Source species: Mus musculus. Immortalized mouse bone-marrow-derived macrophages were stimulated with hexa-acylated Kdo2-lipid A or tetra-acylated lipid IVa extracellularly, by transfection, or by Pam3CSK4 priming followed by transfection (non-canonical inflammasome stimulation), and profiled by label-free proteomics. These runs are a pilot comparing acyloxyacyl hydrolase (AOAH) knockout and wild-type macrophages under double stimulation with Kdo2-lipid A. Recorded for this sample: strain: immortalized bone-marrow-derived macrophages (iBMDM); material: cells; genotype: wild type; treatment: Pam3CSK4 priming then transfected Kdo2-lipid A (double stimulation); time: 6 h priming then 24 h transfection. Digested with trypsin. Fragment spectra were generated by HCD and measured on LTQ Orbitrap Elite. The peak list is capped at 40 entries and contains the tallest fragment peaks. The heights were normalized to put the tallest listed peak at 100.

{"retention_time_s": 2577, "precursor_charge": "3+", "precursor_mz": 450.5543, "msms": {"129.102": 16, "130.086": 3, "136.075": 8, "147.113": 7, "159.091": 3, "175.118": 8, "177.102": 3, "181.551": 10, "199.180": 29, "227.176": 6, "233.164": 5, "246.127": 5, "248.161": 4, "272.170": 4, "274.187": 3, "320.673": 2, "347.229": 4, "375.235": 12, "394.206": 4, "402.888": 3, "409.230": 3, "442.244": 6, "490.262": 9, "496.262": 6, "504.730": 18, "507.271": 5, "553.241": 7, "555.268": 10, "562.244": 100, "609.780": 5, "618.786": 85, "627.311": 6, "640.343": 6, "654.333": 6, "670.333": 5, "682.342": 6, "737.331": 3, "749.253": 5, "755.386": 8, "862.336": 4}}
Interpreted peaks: y1 (175.118) | a2 (199.180) | b2 (227.176) | y2 (274.187) | y3 (375.235) | y4 (490.262) | y8++ (504.730) | y9-H2O++ (553.241) | y9++ (562.244) | y10-H2O++ (609.780) | y10++ (618.786) | y6 (737.331)
Candidate: LLDRDSC[+57.0215]DTVR [almost certain, 99%]
Molecular formula: C53H92N18O21S; Matched intensity: 65%; Backbone bonds with an ion: 8 of 10; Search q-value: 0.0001; Protein: Hsp70-binding protein 1 (Hspbp1, Q99P31); Precursor neutral mass: 1348.641 Da